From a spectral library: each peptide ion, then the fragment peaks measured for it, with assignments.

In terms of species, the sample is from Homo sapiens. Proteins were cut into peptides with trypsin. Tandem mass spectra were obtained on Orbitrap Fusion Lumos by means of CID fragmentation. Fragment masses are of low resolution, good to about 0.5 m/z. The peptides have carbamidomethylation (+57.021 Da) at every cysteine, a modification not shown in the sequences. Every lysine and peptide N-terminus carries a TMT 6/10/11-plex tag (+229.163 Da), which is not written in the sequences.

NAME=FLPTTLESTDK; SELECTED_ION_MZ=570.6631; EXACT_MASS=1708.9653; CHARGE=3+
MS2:
* 322.4	1.5
* 376.4	8.2 = y1
* 377.4	3.5
* 386.6	3.8
* 387.3	1.4
* 395.9	1.2
* 434.5	1.5
* 443.1	7.5
* 452.1	7.2
* 470.2	1.5
* 490.4	2.3 = b2
* 491.4	16.3 = y2
* 492.4	5.4 = y2 M+1
* 516.8	19.9 = b7++
* 551.2	4.5
* 553.1	5.1
* 559.1	100.0
* 560.4	7.8
* 562.2	1.8
* 565.0	1.3
* 592.6	6.8 = y3
* 593.4	2.1 = y3 M+1
* 601.8	25.0
* 610.3	1.2
* 610.9	3.9
* 611.8	1.4
* 643.4	2.4
* 644.4	1.5
* 659.5	3.0
* 668.5	4.4
* 679.5	5.7 = y4
* 680.5	3.5
* 771.5	1.5
* 772.5	2.2
* 789.5	2.4 = b5
* 790.5	3.4 = y5-H2O
* 808.5	1.6 = y5
* 902.6	1.7 = b6
* 903.7	2.1 = y6-H2O
* 1032.7	1.7
Confidence: near certain, 99%

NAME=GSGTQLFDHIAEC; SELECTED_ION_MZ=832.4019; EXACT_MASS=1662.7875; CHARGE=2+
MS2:
* 376.3	3.8
* 492.3	3.1 = y4
* 532.4	2.5 = b4
* 572.9	28.8
* 577.8	3.1
* 586.9	91.7 = b9++
* 620.4	2.7
* 629.4	20.6 = y5
* 634.5	2.5
* 637.5	2.8
* 643.4	65.5 = b5-NH3 or b10++
* 660.5	7.9 = b5
* 669.9	4.4
* 677.7	3.2
* 678.9	63.7 = b11++
* 718.5	2.7
* 729.5	9.2
* 734.4	5.8
* 743.5	100.0 = b12++
* 744.4	6.6
* 773.5	10.8 = b6
* 799.5	2.6
* 800.5	7.8
* 802.0	2.7
* 809.5	6.5
* 812.6	2.6
* 814.5	7.1
* 815.7	5.1
* 820.4	2.9
* 823.6	20.2 = parent-H2O++
* 891.5	4.5 = y7
* 892.6	2.6
* 920.6	16.9 = b7
* 937.6	3.6
* 984.3	2.8
* 1004.5	2.6 = y8
* 1035.7	45.7 = b8
* 1090.6	2.5
* 1172.7	13.1 = b9
* 1285.7	5.9 = b10
Confidence: near certain, 99%